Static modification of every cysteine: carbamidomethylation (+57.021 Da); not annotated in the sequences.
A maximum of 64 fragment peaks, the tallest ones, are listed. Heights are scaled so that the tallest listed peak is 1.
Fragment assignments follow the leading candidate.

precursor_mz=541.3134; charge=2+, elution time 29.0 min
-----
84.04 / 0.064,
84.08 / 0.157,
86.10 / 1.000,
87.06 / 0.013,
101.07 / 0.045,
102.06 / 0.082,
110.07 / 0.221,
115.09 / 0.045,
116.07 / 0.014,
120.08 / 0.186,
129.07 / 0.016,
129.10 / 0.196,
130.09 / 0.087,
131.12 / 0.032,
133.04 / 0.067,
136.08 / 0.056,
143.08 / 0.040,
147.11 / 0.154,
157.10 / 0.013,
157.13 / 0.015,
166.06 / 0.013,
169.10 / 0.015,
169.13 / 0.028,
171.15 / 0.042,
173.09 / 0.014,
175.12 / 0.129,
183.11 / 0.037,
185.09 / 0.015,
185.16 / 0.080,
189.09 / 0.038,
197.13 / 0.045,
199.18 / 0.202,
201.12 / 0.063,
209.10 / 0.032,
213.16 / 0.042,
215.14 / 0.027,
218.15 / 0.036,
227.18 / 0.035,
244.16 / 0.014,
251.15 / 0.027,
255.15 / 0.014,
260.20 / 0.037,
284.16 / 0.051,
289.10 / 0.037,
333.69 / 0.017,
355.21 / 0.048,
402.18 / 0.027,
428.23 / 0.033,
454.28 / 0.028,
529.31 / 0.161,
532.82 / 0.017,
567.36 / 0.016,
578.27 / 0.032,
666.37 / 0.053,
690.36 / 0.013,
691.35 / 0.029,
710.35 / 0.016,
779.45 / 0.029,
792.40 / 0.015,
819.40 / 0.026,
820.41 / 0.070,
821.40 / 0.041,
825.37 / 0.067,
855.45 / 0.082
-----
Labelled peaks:
- 86.10: immonium L/I
- 110.07: immonium H
- 199.18: a2
- 129.10: y1-H2O
- 84.08: immonium K-NH3
- 147.11: y1
- 130.09: y1-NH3
- 855.45: y7
- 185.16: internal IV-CO
- 133.04: immonium C(cam)
- 84.04: immonium Q-NH3
- 201.12: y2-NH3
- 355.21: y3
- 101.07: immonium Q
- 213.16: internal IV
- 289.10: internal CQ
- 218.15: y2
- 227.18: b2
- 428.23: y7++
- 209.10: internal HA
- 454.28: y4
- 402.18: internal ICQ
- 567.36: y5
Matches:
#1 IICQIVHAK (99%)
PTMs: only the fixed ones
Molecular formula: C48H84N14O12S
Calculated monoisotopic mass: 1080.6114 Da
Cleavages seen: 6 of 8
Protein's organism: Phaeocystis antarctica
Residues the ladder does not order: C3-Q4

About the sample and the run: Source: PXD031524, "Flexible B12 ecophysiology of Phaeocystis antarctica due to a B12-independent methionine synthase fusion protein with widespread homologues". Taxon: Phaeocystis antarctica. Enzyme used for proteolysis: trypsin. Measurements were performed with Q Exactive as the instrument.